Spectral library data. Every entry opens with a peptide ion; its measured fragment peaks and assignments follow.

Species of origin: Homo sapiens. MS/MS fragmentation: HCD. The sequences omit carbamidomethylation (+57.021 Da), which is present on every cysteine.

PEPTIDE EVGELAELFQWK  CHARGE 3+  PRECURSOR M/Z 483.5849
120.081 51 F immonium
129.102 8 y1-H2O
130.050 8
130.065 14
130.086 7 y1-NH3
147.113 12 y1
157.134 6 int. LA-CO
159.092 6 W immonium
170.045 12
170.060 5
183.113 44
185.129 10 int. LA
187.071 56 int. GE
197.129 9
201.087 12 int. AE
201.123 12 a2
211.108 15 b2-H2O
233.165 9
234.145 7
243.134 10 int. EL
245.077 7
254.149 6
276.134 24 int. FQ
288.171 5
297.134 5
298.156 5
300.155 40 int. GEL
304.663 5 y4 2+
314.172 13 int. ELA
315.180 6 y2-H2O
316.166 6 y2-NH3
331.175 6
333.192 58 y2
347.228 7
364.240 5
371.192 6 int. GELA
389.218 9 int. LFQ
397.172 33 b4-H2O
415.183 7 b4
443.241 22 y3-H2O
444.224 28 y3-NH3
461.251 24 y3
462.264 5
464.256 7
492.244 7
500.243 5
510.256 25 b5-H2O
517.335 20
528.267 10 b5
581.293 17 b6-H2O
599.305 8 b6
606.186 5
608.319 100 y4
630.419 9
701.255 8
710.337 8 b7-H2O
719.270 6
721.281 5
721.401 56 y5
727.472 8
728.349 11 b7
832.435 12 y6-H2O
850.446 24 y6
921.483 9 y7
Certainty: almost certain

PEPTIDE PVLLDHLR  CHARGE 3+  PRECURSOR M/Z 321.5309
110.072 30 H immonium
120.080 6
134.855 6
143.118 5
144.316 5
147.113 7
149.024 11
156.139 7
158.092 6 y1-NH3
169.134 58 a2
175.119 47 y1
176.836 5
185.165 49 int. VL-CO
197.129 14 b2
199.180 61 int. LL-CO
204.130 8
209.040 62
213.135 11 y3 2+
213.160 12 int. VL
220.826 6
227.176 10 int. LL
229.894 6
230.011 17
251.087 13
288.204 55 y2
299.062 55
310.212 9 b3
383.732 17 y6 2+
417.245 82
425.262 89 y3
430.300 12
467.227 9
530.329 14
540.290 68 y4
567.396 10
635.357 13 y5-H2O
653.374 100 y5
661.908 11
766.462 18 y6
958.743 10
Certainty: almost certain

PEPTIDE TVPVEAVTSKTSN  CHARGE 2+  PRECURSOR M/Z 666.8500
101.072 13
110.072 17
115.087 6
120.081 13
129.103 100
129.112 5
133.061 16 y1
136.076 6
169.134 80
173.129 83 a2
197.129 75
199.181 40
201.124 33 b2
203.103 18
216.135 6
218.151 36
227.176 33
230.113 6
242.187 7
300.157 7 int. VEA
317.184 6 int. TSK
326.171 42 int. PVE
331.235 16
359.030 52
397.210 41 int. PVEA
429.089 13
448.252 7
449.237 14 y4
459.330 16
472.240 14
496.274 23
501.779 7
509.290 6
509.783 6
536.270 27 y5
553.812 26
557.792 7 y11-H2O 2+
558.333 6
566.797 100 y11 2+
579.310 6 b6-H2O
596.393 7
610.351 16
622.369 28
624.316 18
637.318 55 y6
736.391 31 y7
775.647 5
786.386 6
787.409 6
807.421 31 y8
846.522 16
871.450 6
874.456 16
913.493 6
919.444 7 y9-NH3
936.459 44 y9
975.574 6
984.538 5
1000.521 5
1002.554 19
1035.542 6 y10
1106.602 15
1115.624 7
1132.586 30 y11
Certainty: highly likely

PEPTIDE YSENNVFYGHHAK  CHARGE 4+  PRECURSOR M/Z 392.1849
110.072 11 H immonium
119.050 6
120.081 99 F immonium
129.103 13 y1-H2O
130.087 8 y1-NH3
136.076 100 Y immonium
147.113 11 y1
149.024 47
167.034 11
189.088 6 int. SE-CO
195.089 5 int. GH
209.104 13 int. HA
217.083 5 int. SE
218.150 11 y2
219.150 5
223.108 10 a2
226.082 4
227.114 4
229.094 4 int. NN
233.093 7 b2-H2O
246.638 8 y4 2+
251.103 12 b2
275.124 5 int. HH
275.148 11 y5 2+
283.145 55 int. FY-CO
287.101 4
303.098 11
311.140 8 int. FY
314.135 17
323.097 4
323.129 11
331.126 5 int. SEN
331.643 7
332.148 11 int. GHH
341.108 5
347.676 11
355.210 33 y3
356.681 46 y6 2+
358.148 7
362.136 8 b3-H2O
403.184 11 int. GHHA
421.209 11
428.141 6
430.215 49 y7 2+
445.170 5 int. SENN
467.216 5
492.269 10 y4
493.202 5
494.191 13 b4
495.207 8
514.254 13
531.282 5
549.291 71 y5
556.167 6
563.212 6
566.249 8
573.195 5
574.182 9
584.261 5
590.221 4 b5-H2O
591.207 20 b5-NH3
608.233 32 b5
642.279 4
712.354 32 y6
Certainty: almost certain